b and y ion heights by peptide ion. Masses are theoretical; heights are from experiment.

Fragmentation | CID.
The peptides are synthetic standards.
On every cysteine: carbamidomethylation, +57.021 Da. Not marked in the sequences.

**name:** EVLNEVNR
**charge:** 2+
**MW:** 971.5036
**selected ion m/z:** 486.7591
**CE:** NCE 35
{175.119, 31%} y1
{229.118, 23%} b2
{289.162, 92%} y2
{316.162, 10%} y5 2+
{342.202, 10%} b3
{372.704, 69%} y6 2+
{388.230, 100%} y3
{422.238, 4%} y7 2+
{456.245, 12%} b4
{517.273, 73%} y4
{585.288, 10%} b5
{631.316, 100%} y5
{684.356, 4%} b6
{744.400, 58%} y6
{798.399, 15%} b7
$$$$

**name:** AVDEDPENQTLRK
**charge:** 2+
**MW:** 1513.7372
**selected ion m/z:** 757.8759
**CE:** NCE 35
{286.140, 4%} b3
{303.214, 3%} y2
{415.182, 2%} b4
{416.298, 2%} y3
{493.275, 35%} y8 2+
{517.346, 6%} y4
{530.209, 17%} b5
{550.788, 6%} y9 2+
{615.310, 19%} y10 2+
{627.262, 2%} b6
{645.404, 4%} y5
{672.823, 16%} y11 2+
{684.823, 3%} b12 2+
{722.357, 3%} y12 2+
{870.348, 2%} b8
{888.490, 2%} y7
{985.543, 100%} y8
{1099.454, 2%} b10
{1100.569, 9%} y9
{1212.538, 2%} b11
{1229.612, 2%} y10
{1344.639, 5%} y11
{1368.639, 3%} b12
$$$$

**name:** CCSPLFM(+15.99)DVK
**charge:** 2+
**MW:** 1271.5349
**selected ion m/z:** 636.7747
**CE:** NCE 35
{246.181, 21%} y2
{321.069, 37%} b2
{328.160, 1%} y5 2+
{361.208, 9%} y3
{384.702, 1%} y6 2+
{408.101, 46%} b3
{433.228, 14%} y7 2+
{476.744, 6%} y8 2+
{505.153, 32%} b4
{508.244, 27%} y4
{556.759, 7%} y9 2+
{618.237, 87%} b5
{655.312, 28%} y5
{765.306, 11%} b6
{768.396, 8%} y6
{865.449, 100%} y7
{912.341, 6%} b7
{952.481, 92%} y8
{1027.368, 21%} b8
{1112.511, 1%} y9
{1126.437, 12%} b9
$$$$

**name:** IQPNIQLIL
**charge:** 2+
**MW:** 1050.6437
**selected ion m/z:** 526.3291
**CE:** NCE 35
{242.150, 14%} b2
{245.186, 29%} y2
{358.270, 36%} y3
{453.246, 7%} b4
{486.329, 93%} y4
{566.330, 86%} b5
{694.388, 64%} b6
{807.472, 100%} b7
{810.508, 7%} y7
{920.556, 21%} b8
$$$$

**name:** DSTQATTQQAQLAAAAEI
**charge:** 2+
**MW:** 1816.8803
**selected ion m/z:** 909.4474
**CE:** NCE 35
{332.182, 21%} y3
{403.219, 32%} y4
{432.173, 11%} b4
{474.256, 32%} y5
{503.210, 42%} b5
{545.293, 37%} y6
{604.257, 42%} b6
{658.377, 47%} y7
{705.305, 21%} b7
{786.436, 53%} y8
{833.364, 68%} b8
{857.473, 63%} y9
{961.422, 42%} b9
{985.531, 63%} y10
{1032.459, 53%} b10
{1113.590, 37%} y11
{1160.518, 53%} b11
{1214.638, 53%} y12
{1273.602, 68%} b12
{1315.685, 37%} y13
{1344.639, 90%} b13
{1386.722, 16%} y14
{1415.676, 100%} b14
{1486.713, 63%} b15
{1557.750, 58%} b16
$$$$

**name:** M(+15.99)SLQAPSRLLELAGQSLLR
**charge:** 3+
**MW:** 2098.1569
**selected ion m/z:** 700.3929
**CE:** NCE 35
{235.075, 2%} b2
{288.203, 9%} y2
{348.159, 4%} b3
{372.722, 1%} y7 2+
{401.287, 7%} y3
{429.264, 3%} y8 2+
{444.224, 1%} b8 2+
{476.217, 3%} b4
{488.319, 13%} y4
{493.785, 2%} y9 2+
{500.766, 5%} b9 2+
{547.254, 6%} b5
{550.327, 2%} y10 2+
{557.308, 13%} b10 2+
{606.869, 4%} y11 2+
{616.378, 14%} y5
{621.829, 27%} b11 2+
{644.307, 7%} b6
{673.399, 100%} y6
{678.371, 83%} b12 2+
{684.920, 7%} y12 2+
{713.890, 68%} b13 2+
{728.436, 3%} y13 2+
{731.339, 10%} b7
{742.401, 21%} b14 2+
{744.436, 26%} y7
{776.962, 23%} y14 2+
{806.430, 21%} b15 2+
{812.481, 16%} y15 2+
{849.946, 19%} b16 2+
{857.520, 12%} y8
{876.510, 23%} y16 2+
{887.440, 6%} b8
{906.488, 19%} b17 2+
{933.052, 4%} y17 2+
{963.030, 28%} b18 2+
{976.568, 5%} y18 2+
{986.563, 12%} y9
{1000.524, 3%} b9
{1099.647, 2%} y10
{1113.609, 3%} b10
{1242.651, 2%} b11
$$$$

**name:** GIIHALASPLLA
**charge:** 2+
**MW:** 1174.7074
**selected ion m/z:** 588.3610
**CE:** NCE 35
{203.139, 2%} y2
{413.276, 13%} y4
{430.753, 1%} b9 2+
{487.295, 16%} b10 2+
{500.308, 10%} y5
{543.837, 100%} b11 2+
{559.850, 1%} y11 2+
{571.345, 6%} y6
{605.377, 2%} b6
{676.414, 10%} b7
{763.446, 15%} b8
{973.583, 18%} b10
$$$$

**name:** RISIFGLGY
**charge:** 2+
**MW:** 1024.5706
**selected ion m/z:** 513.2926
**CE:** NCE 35
{182.081, 22%} y1
{239.103, 62%} y2
{270.192, 2%} b2
{352.187, 4%} y3
{357.224, 2%} b3
{394.245, 11%} b7 2+
{409.208, 18%} y4
{422.756, 19%} b8 2+
{470.309, 14%} b4
{556.277, 13%} y5
{617.377, 17%} b5
{669.361, 1%} y6
{674.398, 8%} b6
{756.393, 2%} y7
{787.482, 100%} b7
{844.504, 37%} b8
$$$$

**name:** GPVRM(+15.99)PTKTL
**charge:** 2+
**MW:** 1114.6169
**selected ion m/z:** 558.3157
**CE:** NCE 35
{233.150, 11%} y2
{254.150, 2%} b3
{327.673, 5%} b6 2+
{361.245, 6%} y3
{378.197, 5%} b7 2+
{410.251, 20%} b4
{431.744, 2%} y7 2+
{442.245, 49%} b8 2+
{462.292, 4%} y4
{492.768, 100%} b9 2+
{529.805, 2%} y9 2+
{706.380, 2%} y6
{755.387, 27%} b7
{862.482, 3%} y7
{883.482, 27%} b8
{961.550, 1%} y8
$$$$

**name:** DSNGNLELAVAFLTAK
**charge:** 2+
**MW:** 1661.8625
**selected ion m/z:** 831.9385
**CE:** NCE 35
{319.198, 18%} y3
{374.131, 5%} b4
{432.282, 18%} y4
{488.174, 10%} b5
{579.350, 44%} y5
{601.258, 34%} b6
{650.387, 97%} y6
{730.300, 10%} b7
{730.909, 26%} y14 2+
{749.456, 44%} y7
{774.425, 5%} y15 2+
{820.493, 67%} y8
{843.384, 10%} b8
{914.421, 34%} b9
{933.577, 59%} y9
{1013.490, 36%} b10
{1062.619, 100%} y10
{1084.527, 20%} b11
{1175.703, 34%} y11
{1231.595, 18%} b12
{1289.746, 8%} y12
{1344.679, 13%} b13
{1346.768, 13%} y13
{1445.727, 8%} b14
{1516.764, 2%} b15
$$$$

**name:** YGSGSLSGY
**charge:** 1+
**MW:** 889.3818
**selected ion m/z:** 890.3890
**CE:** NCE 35
{308.124, 5%} b3
{326.135, 10%} y3
{365.146, 7%} b4
{439.219, 22%} y4
{452.178, 22%} b5
{526.251, 17%} y5
{565.262, 76%} b6
{583.272, 27%} y6
{652.294, 100%} b7
{670.304, 71%} y7
{709.315, 95%} b8
{727.326, 51%} y8
$$$$

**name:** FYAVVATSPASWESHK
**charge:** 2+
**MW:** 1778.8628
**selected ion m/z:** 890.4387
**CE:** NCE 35
{284.172, 4%} y2
{311.139, 13%} b2
{371.204, 5%} y3
{382.176, 24%} b3
{471.227, 2%} y8 2+
{481.245, 24%} b4
{500.246, 5%} y4
{514.743, 4%} y9 2+
{565.267, 2%} y10 2+
{580.313, 15%} b5
{600.786, 4%} y11 2+
{650.320, 16%} y12 2+
{651.350, 22%} b6
{686.326, 9%} y5
{699.854, 15%} y13 2+
{735.373, 20%} y14 2+
{752.398, 13%} b7
{773.358, 15%} y6
{816.904, 11%} y15 2+
{817.386, 7%} b15 2+
{839.430, 15%} b8
{844.395, 13%} y7
{936.483, 15%} b9
{941.448, 100%} y8
{1028.480, 60%} y9
{1094.552, 4%} b11
{1129.527, 67%} y10
{1200.564, 91%} y11
{1280.631, 2%} b12
{1299.633, 58%} y12
{1398.701, 5%} y13
{1409.674, 4%} b13
{1469.738, 2%} y14
{1633.765, 5%} b15
$$$$

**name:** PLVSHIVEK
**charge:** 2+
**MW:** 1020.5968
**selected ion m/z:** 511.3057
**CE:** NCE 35
{211.144, 30%} b2
{276.155, 5%} y2
{310.213, 9%} b3
{324.197, 2%} b6 2+
{356.703, 1%} y6 2+
{373.732, 2%} b7 2+
{375.224, 8%} y3
{397.245, 7%} b4
{406.237, 9%} y7 2+
{438.253, 6%} b8 2+
{462.779, 20%} y8 2+
{488.308, 9%} y4
{534.303, 5%} b5
{625.367, 14%} y5
{647.388, 12%} b6
{712.399, 58%} y6
{746.456, 15%} b7
{811.467, 100%} y7
{875.499, 16%} b8
{924.551, 11%} y8
$$$$

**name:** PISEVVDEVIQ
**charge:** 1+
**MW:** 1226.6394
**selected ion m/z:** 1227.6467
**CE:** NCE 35
{427.219, 2%} b4
{526.287, 8%} b5
{625.356, 13%} b6
{702.367, 2%} y6
{740.383, 28%} b7
{869.425, 32%} b8
{930.478, 2%} y8
{968.494, 100%} b9
{1017.510, 2%} y9
{1081.578, 65%} b10
$$$$